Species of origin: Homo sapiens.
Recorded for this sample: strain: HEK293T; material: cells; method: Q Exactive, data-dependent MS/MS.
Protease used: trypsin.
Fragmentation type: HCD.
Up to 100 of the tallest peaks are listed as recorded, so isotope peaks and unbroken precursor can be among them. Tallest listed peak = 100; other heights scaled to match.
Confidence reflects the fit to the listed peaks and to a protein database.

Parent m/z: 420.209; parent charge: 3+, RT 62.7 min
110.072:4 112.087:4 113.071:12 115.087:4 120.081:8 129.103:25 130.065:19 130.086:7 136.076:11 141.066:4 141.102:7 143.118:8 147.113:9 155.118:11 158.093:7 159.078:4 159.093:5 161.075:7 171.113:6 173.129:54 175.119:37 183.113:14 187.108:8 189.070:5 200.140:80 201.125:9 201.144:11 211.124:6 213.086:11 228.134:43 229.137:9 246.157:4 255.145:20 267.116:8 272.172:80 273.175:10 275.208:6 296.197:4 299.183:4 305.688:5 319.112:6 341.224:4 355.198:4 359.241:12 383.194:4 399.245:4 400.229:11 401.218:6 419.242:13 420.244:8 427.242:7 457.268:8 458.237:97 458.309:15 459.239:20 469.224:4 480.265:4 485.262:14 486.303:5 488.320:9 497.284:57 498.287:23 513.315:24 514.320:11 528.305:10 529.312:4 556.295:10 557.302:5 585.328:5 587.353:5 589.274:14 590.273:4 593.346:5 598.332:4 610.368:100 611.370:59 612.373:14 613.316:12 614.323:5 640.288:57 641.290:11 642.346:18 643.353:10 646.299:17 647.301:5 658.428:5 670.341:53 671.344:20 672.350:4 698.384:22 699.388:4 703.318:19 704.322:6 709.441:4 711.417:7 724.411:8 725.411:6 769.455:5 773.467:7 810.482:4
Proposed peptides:
  ARAWAGGMGEPR, 0.99
Mods: none
Formula: C53H83N19O15S
Share of listed intensity explained: 35%
Backbone bonds with an ion: 9 of 11
Observed mass: 1257.605 Da
Order not shown by the fragments: A1-A3
Peak labels: 175.119 [y1], 272.172 [y2], 401.218 [y3], 458.237 [y4], 589.274 [y5], 646.299 [y6], 703.318 [y7], 299.183 [b3], 485.262 [b4], 556.295 [b5], 613.316 [b6], 670.341 [b7], 158.093 [y1-NH3], 255.145 [y2-NH3], 457.268 [a4], 528.305 [a5], 585.328 [a6], 642.346 [a7], 112.087 [imm(R-NH3)], 159.093 [imm(W)], 273.175 [y2 iso1], 459.239 [y4 iso1], 529.312 [a5 iso1], 557.302 [b5 iso1], 590.273 [y5 iso1], 614.323 [b6 iso1], 643.353 [a7 iso1], 647.301 [y6 iso1], 671.344 [b7 iso1], 672.350 [b7 iso2], 704.322 [y7 iso1]